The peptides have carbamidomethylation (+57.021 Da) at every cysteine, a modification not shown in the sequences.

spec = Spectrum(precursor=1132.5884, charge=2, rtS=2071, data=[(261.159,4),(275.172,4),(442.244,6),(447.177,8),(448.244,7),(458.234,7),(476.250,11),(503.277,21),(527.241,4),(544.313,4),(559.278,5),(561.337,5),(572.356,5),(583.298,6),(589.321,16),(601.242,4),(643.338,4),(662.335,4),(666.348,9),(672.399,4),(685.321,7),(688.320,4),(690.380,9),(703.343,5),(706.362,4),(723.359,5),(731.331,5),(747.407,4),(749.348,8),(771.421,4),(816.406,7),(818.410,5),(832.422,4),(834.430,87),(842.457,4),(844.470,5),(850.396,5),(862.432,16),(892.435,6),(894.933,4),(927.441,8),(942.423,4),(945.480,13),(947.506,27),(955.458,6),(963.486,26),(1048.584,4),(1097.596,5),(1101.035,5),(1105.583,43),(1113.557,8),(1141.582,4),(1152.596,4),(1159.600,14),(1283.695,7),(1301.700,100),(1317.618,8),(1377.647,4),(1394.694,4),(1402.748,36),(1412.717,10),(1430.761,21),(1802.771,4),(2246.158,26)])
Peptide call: LFSQLTGDTPVGTLPAYDLQK (99%)
Elemental formula: C103H162N24O33
Monoisotopic mass: 2263.1736 Da
Error: -5.0 ppm
Matched intensity: 70%
Bond coverage: 14 of 20
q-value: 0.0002
Neutral mass: 2263.162 Da
Residues whose order the peaks leave open: L1-F2, S3-Q4, P10-V11, P15-A16, D18-L19, Q20-K21
Matched peaks:
b2: 261.159
y2: 275.172
b4-H2O: 458.234
b4: 476.250
y4: 503.277
a5: 561.337
b5: 589.321
y5: 666.348
PAYDLQ internal: 688.320
b6: 690.380
b7: 747.407
y7-H2O: 816.406
y7: 834.430
b8: 862.432
b9-H2O: 945.480
y8: 947.506
b9: 963.486
y9: 1048.584
y10: 1105.583
b11-H2O: 1141.582
b11: 1159.600
y12-H2O: 1283.695
y12: 1301.700
y13: 1402.748
b14-H2O: 1412.717
b14: 1430.761

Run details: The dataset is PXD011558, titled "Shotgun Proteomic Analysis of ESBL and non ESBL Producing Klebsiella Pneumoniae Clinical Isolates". Taxon: Klebsiella pneumoniae subsp. pneumoniae KP5-1. Cleavage enzyme: trypsin. The peptides were measured on TripleTOF 5600.